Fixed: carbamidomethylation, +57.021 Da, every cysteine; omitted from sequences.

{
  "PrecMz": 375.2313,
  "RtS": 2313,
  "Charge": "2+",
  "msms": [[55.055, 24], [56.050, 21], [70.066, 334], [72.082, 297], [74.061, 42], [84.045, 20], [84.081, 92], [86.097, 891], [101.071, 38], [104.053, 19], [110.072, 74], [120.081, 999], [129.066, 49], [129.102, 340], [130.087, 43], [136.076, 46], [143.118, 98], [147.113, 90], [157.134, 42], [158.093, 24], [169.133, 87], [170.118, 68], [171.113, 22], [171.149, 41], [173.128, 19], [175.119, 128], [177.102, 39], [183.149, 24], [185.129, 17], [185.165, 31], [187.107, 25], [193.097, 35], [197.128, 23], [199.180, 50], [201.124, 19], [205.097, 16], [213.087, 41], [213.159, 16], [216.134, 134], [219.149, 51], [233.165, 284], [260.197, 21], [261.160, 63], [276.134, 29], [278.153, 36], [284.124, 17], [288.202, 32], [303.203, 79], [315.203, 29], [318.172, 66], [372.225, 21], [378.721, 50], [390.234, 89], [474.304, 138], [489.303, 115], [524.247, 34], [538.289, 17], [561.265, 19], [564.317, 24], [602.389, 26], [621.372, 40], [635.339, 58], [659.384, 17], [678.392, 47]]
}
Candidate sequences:
1. FLVSKGV, probability 98%
Modifications: none | Theoretical neutral mass: 748.4483 Da | Mass error: -0.4 ppm | Cleavages seen: 4 of 6 | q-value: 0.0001 | Protein match: Glyceraldehyde-3-phosphate dehydrogenase (gapA, Q1D8J1) | Order not shown by the fragments: K5-V7
Annotated peaks: immonium V 72.082, immonium K-NH3 84.081, immonium L/I 86.097, immonium F 120.081, internal LV-CO 185.165, y4-NH3++ 187.107, internal LV 213.159, internal SK 216.134, a2 233.165, b2 261.160, y3 303.203, internal VSK 315.203, y4-H2O 372.225, y4 390.234, y5 489.303, y6 602.389

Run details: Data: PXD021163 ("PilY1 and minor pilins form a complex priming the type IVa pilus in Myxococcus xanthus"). Organism of origin: Myxococcus xanthus DK 1622. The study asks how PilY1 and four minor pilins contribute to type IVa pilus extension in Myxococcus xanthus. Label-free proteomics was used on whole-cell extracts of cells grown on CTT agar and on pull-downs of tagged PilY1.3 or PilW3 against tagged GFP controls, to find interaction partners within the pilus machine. Conditions of this sample: strain: DK1622 derivative. Digest: trypsin. Tandem mass spectra were obtained on Q Exactive.